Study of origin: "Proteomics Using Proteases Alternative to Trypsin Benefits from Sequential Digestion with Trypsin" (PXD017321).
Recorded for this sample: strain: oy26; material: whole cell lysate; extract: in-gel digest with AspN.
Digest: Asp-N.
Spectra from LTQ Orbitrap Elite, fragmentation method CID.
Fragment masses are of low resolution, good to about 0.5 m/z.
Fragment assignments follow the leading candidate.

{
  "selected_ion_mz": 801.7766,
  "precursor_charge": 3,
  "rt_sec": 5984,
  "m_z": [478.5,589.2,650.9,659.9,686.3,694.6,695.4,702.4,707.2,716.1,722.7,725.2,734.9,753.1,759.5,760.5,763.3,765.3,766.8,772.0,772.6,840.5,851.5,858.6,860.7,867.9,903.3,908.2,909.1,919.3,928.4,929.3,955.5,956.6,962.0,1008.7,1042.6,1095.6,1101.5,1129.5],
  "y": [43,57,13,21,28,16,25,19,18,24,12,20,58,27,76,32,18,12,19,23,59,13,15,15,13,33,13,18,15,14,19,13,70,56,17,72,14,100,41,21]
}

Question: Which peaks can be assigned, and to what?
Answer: y5 = 589.2, y6 +I = 702.4, y7 +G = 759.5, y8 +V = 858.6, y9 +P = 955.5, y9++ = 478.5, y10 +S = 1042.6, y11 +S = 1129.5, y16++ = 867.9, y17++ +A = 903.3, y21++ = 1095.6, b14++ = 725.2, b17++ +PVG = 851.5, b18++ +I = 908.2, b21++ +TER = 1101.5, b8-H2O = 765.3, b14-H2O++ = 716.1, y7 isotope = 760.5

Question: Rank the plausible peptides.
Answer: DVSSPLAIKTYVSSPVGITERLA
ID confidence: very strong

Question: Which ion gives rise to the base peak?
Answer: m/z 1095.6 is identified as y21++, representing the last 21 residues (SSPLAIKTYVSSPVGITERLA), charge 2+.

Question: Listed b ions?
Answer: b14, b17, b18 and b21.